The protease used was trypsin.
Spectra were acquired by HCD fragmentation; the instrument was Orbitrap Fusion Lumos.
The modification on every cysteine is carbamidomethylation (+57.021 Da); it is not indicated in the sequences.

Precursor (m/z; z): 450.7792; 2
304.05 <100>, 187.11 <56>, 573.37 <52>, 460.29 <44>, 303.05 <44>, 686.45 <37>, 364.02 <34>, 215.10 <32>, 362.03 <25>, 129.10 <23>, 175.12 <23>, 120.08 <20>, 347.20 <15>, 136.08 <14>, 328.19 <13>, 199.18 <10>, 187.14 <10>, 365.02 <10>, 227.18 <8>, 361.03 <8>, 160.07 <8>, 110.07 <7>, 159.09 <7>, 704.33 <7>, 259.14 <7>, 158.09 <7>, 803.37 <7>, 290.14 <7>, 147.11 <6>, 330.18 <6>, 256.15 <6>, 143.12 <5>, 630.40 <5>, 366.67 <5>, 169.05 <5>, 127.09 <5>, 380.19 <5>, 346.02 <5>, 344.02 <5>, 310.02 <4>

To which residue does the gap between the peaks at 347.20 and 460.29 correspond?
They sit 113.09 apart, and that matches leucine or isoleucine (L/I) (residue mass 113.08).

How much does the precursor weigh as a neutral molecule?
Subtract 1.00728 from the m/z and multiply the result by 2: 899.544 Da.

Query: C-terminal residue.
Arginine, i.e. R.

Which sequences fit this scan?
- DVILIATR - 99%

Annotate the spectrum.
y(1)-NH3	158.09
y(1)	175.12
a(2)	187.11
internal IL-CO	199.18
b(2)	215.10
internal IL	227.18
y(2)-NH3	259.14
b(3)	328.19
y(3)-NH3	330.18
y(3)	347.20
y(4)	460.29
y(5)	573.37
y(6)	686.45

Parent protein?
Small ribosomal subunit protein eS7z (RPS7A, Q9C514), residues 92 to 99.

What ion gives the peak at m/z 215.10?
m/z 215.10 is assigned as b(2), that is, the first 2 residues (DV), charge 1+.

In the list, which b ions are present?
b2 and b3.

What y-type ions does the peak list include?
y1, y3, y4, y5 and y6.